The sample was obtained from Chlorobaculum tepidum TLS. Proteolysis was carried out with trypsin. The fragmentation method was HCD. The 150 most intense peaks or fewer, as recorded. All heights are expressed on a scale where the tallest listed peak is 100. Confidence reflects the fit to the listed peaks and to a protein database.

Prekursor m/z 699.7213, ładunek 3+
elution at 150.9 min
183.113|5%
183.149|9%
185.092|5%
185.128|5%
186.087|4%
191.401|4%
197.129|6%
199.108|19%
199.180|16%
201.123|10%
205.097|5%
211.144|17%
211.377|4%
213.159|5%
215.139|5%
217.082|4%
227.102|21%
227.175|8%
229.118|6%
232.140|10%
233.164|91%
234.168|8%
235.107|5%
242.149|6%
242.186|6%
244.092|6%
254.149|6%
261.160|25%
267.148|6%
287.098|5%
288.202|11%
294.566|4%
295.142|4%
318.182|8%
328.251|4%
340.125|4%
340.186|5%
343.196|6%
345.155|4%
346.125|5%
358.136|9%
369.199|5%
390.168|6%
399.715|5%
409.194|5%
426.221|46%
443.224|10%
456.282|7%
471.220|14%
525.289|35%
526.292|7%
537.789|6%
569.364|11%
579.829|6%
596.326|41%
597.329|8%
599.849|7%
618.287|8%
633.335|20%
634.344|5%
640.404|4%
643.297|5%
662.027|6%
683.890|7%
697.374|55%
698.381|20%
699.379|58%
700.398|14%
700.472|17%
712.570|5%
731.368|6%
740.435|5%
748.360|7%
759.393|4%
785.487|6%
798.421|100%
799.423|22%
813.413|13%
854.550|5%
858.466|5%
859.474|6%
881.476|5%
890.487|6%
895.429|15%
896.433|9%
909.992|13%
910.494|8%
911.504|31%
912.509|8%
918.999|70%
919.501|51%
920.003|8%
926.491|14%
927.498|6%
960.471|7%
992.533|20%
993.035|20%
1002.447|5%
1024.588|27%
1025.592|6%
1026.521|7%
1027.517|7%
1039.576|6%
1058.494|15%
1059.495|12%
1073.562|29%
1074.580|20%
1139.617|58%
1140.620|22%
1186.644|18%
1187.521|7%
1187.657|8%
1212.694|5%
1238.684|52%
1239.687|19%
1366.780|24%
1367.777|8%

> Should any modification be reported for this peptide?
None.

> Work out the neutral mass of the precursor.
The calculation (m/z − 1.00728) × 3 returns 2096.142 Da.

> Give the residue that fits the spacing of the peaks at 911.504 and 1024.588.
gap=113.084; residue=leucine or isoleucine (L/I); residue mass=113.084

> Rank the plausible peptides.
  LFGGGDALKVDLITTAVGHGR 99%

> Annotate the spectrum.
int(AL) 185.128 | int(IT-H2O) 197.129 | int(LI-CO) 199.180 | int(DL-CO) 201.123 | int(FG) 205.097 | int(IT) 215.139 | int(LI) 227.175 | int(DL) 229.118 | y2 232.140 | a2 233.164 | a2 iso1 234.168 | int(LK) 242.186 | int(GDA) 244.092 | b2 261.160 | int(GGGD) 287.098 | b3 318.182 | y7-H2O^2 340.186 | int(KVD) 343.196 | y3 369.199 | y8^2 399.715 | y4-NH3 409.194 | y4 426.221 | int(LKVD) 456.282 | y5 525.289 | y5 iso1 526.292 | y6 596.326 | y6 iso1 597.329 | b7 618.287 | y20^3 662.027 | y13^2 683.890 | y7 697.374 | y7 iso1 698.381 | b8 731.368 | y14^2 740.435 | y8 798.421 | y8 iso1 799.423 | b9 859.474 | y18-H2O^2 881.476 | y18^2 890.487 | y19-H2O^2 909.992 | y19-H2O^2 iso1 910.494 | y9 911.504 | y9 iso1 912.509 | y19^2 918.999 | y19^2 iso1 919.501 | y19^2 iso2 920.003 | y20^2 992.533 | y20^2 iso1 993.035 | y10 1024.588 | y10 iso1 1025.592 | b11 1073.562 | y11 1139.617 | y11 iso1 1140.620 | b12 1186.644 | b12 iso1 1187.657 | y12 1238.684 | y12 iso1 1239.687 | y13 1366.780 | y13 iso1 1367.777